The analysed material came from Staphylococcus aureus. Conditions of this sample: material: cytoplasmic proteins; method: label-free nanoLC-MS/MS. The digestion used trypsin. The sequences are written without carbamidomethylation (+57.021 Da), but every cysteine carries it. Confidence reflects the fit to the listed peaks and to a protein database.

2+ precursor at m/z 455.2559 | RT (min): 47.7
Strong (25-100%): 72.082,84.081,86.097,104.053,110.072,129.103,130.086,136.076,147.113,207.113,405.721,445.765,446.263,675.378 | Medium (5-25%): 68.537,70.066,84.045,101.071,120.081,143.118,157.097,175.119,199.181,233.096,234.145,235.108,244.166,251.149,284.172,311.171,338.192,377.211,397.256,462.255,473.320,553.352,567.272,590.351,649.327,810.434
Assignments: 147.113 (y1 +K), 234.145 (y2 +S), 462.255 (y4 +DI), 590.351 (y5 +K), 377.211 (y6++ +Y), 810.434 (y7 +G), 405.721 (y7++), 157.097 (b2 +VG), 130.086 (y1-NH3), 129.103 (a2), 72.082 (immonium V), 84.081 (immonium K-NH3), 86.097 (immonium L/I), 136.076 (immonium Y)
Possible peptides:
#1 VGYKDISK 99%
PTMs: none; Elemental formula: C41H68N10O13; Theoretical neutral mass: 908.4967 Da; Observed mass: 908.497 Da